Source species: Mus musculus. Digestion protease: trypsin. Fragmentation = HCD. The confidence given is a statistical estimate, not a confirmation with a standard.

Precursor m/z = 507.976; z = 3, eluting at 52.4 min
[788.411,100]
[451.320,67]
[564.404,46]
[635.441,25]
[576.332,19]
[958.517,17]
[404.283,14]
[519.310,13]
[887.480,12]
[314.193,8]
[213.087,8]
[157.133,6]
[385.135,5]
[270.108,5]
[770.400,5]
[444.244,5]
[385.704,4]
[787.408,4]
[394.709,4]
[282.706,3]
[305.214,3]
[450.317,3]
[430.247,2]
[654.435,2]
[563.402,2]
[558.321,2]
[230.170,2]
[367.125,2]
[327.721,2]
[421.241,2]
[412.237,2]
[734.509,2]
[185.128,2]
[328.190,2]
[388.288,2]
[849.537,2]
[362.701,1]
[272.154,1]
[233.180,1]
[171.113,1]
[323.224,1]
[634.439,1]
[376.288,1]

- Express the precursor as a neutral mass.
  Evaluating 3 × (m/z − 1.00728) gives 1520.906 Da.

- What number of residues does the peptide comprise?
  It contains 9 residues.

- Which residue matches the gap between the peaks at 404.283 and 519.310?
  A residue mass of 115.027, that of aspartate (D), matches the observed gap of 115.027.

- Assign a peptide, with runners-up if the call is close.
  (+304.21)-VDGPDVALK(+304.21)
Probability: 99%

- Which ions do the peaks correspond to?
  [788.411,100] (b_5)
[451.320,67] (y_1)
[564.404,46] (y_2)
[635.441,25] (y_3)
[576.332,19] (b_3)
[958.517,17] (b_7)
[404.283,14] (b_1)
[519.310,13] (b_2)
[887.480,12] (b_6)
[314.193,8] (?)
[213.087,8] (internal PD)
[157.133,6] (internal AL-28)
[385.135,5] (internal DGPD)
[270.108,5] (internal DGP)
[770.400,5] (b_5-18)
[444.244,5] (?)
[385.704,4] (?)
[787.408,4] (?)
[394.709,4] (?)
[282.706,3] (y_2(2+))
[305.214,3] (whole tag)
[450.317,3] (?)
[430.247,2] (?)
[654.435,2] (?)
[563.402,2] (?)
[558.321,2] (b_3-18)
[230.170,2] (?)
[367.125,2] (?)
[327.721,2] (?)
[421.241,2] (?)
[412.237,2] (?)
[734.509,2] (y_4)
[185.128,2] (internal AL)
[328.190,2] (?)
[388.288,2] (?)
[849.537,2] (y_5)
[362.701,1] (?)
[272.154,1] (?)
[233.180,1] (?)
[171.113,1] (internal VA)
[323.224,1] (?)
[634.439,1] (?)
[376.288,1] (a_1)

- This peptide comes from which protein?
  Protein transport protein Sec31A (Sec31a, Q3UPL0), residues 510 to 518.

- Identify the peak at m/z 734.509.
  m/z 734.509 corresponds to y_4, i.e. the last 4 residues (VALK), charge 1+.